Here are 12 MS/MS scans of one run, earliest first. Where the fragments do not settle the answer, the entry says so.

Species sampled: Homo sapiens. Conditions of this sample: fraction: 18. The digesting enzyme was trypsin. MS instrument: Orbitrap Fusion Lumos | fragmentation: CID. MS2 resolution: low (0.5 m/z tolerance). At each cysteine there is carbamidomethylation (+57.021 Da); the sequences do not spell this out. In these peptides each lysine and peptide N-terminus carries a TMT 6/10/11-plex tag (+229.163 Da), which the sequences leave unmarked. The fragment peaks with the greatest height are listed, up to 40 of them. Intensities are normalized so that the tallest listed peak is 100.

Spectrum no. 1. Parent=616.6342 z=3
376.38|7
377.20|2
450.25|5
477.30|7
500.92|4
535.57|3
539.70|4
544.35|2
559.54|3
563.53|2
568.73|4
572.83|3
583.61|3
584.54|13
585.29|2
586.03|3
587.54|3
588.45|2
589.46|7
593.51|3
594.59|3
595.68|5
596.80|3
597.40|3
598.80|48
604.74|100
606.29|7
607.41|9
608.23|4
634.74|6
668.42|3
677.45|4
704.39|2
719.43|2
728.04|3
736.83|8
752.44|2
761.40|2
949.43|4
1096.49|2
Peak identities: 376.38 y1+, 477.30 y2+, 752.44 y4+, 500.92 y6++, 544.35 y7++, 572.83 y8++, 704.39 b5+, 761.40 b6+, 949.43 b8+, 1096.49 b9+, 736.83 b12++, 607.41 y9-H2O++, 377.20 y1+ isotope
Top candidate: SENGSGSTM[Oxidation]M[Oxidation]QTK
Estimated confidence: 0.99
Modifications: oxidation on M9 and oxidation on M10 | Matched intensity: 19% | Cleavages seen: 7 of 12

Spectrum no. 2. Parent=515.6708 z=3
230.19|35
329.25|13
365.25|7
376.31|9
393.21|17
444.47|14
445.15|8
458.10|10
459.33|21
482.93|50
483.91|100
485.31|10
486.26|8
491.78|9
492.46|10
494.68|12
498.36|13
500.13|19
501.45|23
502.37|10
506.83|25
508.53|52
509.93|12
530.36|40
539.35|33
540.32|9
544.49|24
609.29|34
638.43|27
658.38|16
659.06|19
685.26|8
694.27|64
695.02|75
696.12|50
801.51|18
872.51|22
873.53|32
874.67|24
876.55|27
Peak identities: 376.31 y1+, 530.36 y3+, 444.47 y4++, 544.49 y6++, 609.29 y7++, 329.25 b1+, 458.10 b2+, 658.38 b4+, 508.53 b5++, 509.93 precursor-H2O+++
Top candidate: VETVKPGK
Estimated confidence: 0.98
Modifications: only the fixed ones | Matched intensity: 22% | Cleavages seen: 5 of 7

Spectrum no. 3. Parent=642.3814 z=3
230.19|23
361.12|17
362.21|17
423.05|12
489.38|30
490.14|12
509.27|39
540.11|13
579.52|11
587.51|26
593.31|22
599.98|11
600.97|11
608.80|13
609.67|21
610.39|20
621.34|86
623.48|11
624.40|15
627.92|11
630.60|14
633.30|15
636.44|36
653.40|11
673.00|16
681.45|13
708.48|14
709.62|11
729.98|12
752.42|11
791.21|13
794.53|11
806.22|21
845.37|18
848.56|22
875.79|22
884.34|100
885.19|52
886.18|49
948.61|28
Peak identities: 752.42 y5+, 948.61 y7+, 653.40 y8++, 489.38 b4++, 587.51 b6++, 681.45 b8++, 636.44 precursor-H2O+++
Top candidate: NFEKPVSTTSK
Estimated confidence: 0.98
Modifications: only the fixed ones | Matched intensity: 17% | Cleavages seen: 4 of 10

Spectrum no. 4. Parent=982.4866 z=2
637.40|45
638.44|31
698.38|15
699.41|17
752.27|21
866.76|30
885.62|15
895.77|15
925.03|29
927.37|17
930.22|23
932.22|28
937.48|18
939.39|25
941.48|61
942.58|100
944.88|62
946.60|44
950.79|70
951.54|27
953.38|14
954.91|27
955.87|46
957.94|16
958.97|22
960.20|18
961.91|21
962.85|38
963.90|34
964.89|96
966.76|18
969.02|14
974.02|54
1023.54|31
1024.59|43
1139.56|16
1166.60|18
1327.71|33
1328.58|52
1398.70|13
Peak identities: 637.40 y4+, 1023.54 y8+, 699.41 y11++, 698.38 b4+, 941.48 b6+, 1327.71 b10+
Top candidate: SSYMQDSAIDSSSK
Estimated confidence: 0.90
Modifications: only the fixed ones | Matched intensity: 15% | Cleavages seen: 4 of 13

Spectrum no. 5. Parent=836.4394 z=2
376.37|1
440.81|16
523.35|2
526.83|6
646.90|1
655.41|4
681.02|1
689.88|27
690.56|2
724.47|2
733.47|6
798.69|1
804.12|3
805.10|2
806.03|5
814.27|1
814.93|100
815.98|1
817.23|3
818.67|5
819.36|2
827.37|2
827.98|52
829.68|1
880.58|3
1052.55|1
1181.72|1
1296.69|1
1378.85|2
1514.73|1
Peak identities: 523.35 y4+, 733.47 y6+, 880.58 y7+, 440.81 y7++, 526.83 y9++
Top candidate: QVYATM[Oxidation]PINSFR
Estimated confidence: 0.90
Modifications: oxidation on M6 | Matched intensity: 13% | Cleavages seen: 4 of 11

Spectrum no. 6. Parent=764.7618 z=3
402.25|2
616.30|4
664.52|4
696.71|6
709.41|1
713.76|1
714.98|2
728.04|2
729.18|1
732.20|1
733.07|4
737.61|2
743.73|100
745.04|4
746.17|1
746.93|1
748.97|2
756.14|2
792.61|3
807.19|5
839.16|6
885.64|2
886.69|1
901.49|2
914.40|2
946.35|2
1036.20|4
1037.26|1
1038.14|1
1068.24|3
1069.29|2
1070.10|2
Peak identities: 696.71 y8++, 839.16 y11++, 946.35 y13++, 616.30 b4+, 728.04 b10++, 792.61 b11++
Top candidate: GDVDVSVPKVEGEM[Oxidation]K
Estimated confidence: 0.90
Modifications: oxidation on M14 | Matched intensity: 13% | Cleavages seen: 5 of 14

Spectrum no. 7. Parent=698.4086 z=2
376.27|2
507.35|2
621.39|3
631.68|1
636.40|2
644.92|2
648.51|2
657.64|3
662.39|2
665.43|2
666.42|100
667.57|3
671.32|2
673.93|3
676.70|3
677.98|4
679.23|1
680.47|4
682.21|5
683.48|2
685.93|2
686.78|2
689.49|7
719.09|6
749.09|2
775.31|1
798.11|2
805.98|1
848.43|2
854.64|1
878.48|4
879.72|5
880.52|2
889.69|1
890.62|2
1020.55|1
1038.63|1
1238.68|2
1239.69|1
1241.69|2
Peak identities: 507.35 y2+, 689.49 precursor-H2O++
Top candidate: TQGLM[Oxidation]IMK
Estimated confidence: 0.60
Next best: TQGLMIM[Oxidation]K (0.05); none of these (0.35)
Too few site-determining ions to place the modification firmly.

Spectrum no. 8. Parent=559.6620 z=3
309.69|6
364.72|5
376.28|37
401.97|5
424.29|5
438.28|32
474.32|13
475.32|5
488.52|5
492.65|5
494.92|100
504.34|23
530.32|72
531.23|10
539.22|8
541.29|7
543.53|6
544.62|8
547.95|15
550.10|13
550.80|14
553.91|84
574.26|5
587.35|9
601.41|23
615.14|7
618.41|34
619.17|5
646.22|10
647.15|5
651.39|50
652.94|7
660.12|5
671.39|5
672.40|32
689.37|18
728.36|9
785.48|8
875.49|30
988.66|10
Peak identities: 376.28 y1+, 504.34 y2+, 618.41 y3+, 309.69 y3++, 689.37 y4+, 401.97 y5++, 660.12 y10++, 728.36 b5+, 364.72 b5++, 875.49 b6+, 438.28 b6++, 988.66 b7+, 494.92 b7++, 530.32 b8++, 587.35 b9++, 651.39 b10++, 601.41 y3-NH3+, 672.40 y4-NH3+, 785.48 y5-NH3+, 553.91 precursor-H2O+++
Top candidate: ELAQGFLANQK
Estimated confidence: 0.99
Modifications: only the fixed ones | Matched intensity: 79% | Cleavages seen: 7 of 10

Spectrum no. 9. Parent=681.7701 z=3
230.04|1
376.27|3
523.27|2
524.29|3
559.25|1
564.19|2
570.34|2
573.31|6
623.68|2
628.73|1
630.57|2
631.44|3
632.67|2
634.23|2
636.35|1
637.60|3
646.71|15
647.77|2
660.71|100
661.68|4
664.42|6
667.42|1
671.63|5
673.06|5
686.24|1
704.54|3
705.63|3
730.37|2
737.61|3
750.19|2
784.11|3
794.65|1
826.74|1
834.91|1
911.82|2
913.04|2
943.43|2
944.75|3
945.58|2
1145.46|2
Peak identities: 376.27 y1+, 737.61 y9++, 646.71 b10-H2O++
Top candidate: VQIPIM[Oxidation]LVGNKK
Estimated confidence: 0.90
Modifications: oxidation on M6 | Matched intensity: 10% | Cleavages seen: 2 of 11

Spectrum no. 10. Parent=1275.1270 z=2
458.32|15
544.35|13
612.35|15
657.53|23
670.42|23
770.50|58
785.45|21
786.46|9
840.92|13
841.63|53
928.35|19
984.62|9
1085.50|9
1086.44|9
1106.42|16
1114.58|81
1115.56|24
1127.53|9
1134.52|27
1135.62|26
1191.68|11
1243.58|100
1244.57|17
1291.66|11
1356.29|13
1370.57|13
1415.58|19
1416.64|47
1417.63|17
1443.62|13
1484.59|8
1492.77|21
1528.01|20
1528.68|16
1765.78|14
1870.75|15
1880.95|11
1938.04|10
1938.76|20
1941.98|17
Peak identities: 458.32 y3+, 670.42 y5+, 785.45 y6+, 1415.58 y12+, 1880.95 y16+, 612.35 b4+, 1134.52 b9+, 1528.68 y13-H2O+, 786.46 y6+ isotope
Top candidate: IVGIGYNGMPNGCSDDVLPWR
Estimated confidence: 0.90
Modifications: only the fixed ones | Matched intensity: 18% | Cleavages seen: 6 of 20

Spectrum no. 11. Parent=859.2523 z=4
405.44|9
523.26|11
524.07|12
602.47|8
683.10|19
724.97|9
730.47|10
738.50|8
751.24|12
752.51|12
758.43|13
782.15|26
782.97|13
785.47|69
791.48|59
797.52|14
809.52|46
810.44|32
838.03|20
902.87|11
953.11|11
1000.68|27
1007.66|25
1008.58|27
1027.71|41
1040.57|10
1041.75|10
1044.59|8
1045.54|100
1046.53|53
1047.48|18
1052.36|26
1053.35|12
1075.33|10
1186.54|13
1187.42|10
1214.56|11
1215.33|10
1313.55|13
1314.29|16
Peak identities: 730.47 y4+, 1045.54 y7+, 523.26 y7++, 1052.36 y18++, 1214.56 y21++, 1313.55 y23++, 738.50 b6+, 809.52 b7+, 405.44 b7++, 1007.66 b9+, 791.48 b7-H2O+, 1046.53 y7+ isotope
Top candidate: APAVAVAPTPVQPPIIVAPVATVPAM[Oxidation]PQEK
Estimated confidence: 0.60
Next best: none of these (0.40)

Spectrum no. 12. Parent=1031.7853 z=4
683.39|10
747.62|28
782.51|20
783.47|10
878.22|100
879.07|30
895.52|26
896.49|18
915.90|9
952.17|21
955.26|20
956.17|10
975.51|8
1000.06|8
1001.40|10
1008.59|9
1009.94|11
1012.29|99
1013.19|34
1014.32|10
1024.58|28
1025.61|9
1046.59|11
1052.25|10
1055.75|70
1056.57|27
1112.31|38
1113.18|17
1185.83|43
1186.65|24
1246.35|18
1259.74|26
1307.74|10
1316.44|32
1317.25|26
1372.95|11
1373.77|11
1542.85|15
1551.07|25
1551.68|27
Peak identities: 955.26 y17++, 1012.29 y18++, 1055.75 y19++, 1112.31 y20++, 1185.83 y21++, 1316.44 y23++, 1372.95 y24++, 1551.07 y27++, 683.39 b5+, 782.51 b6+, 895.52 b7+, 1024.58 b8+, 1046.59 y19-H2O++, 878.22 y23+++ or b14++, 783.47 b6+ isotope, 896.49 b7+ isotope, 1025.61 b8+ isotope
Top candidate: VAGPEVLEPMQLNFFLSNPVEQVSCGDNHVVVLTR
Estimated confidence: 0.90
Modifications: only the fixed ones | Matched intensity: 59% | Cleavages seen: 11 of 34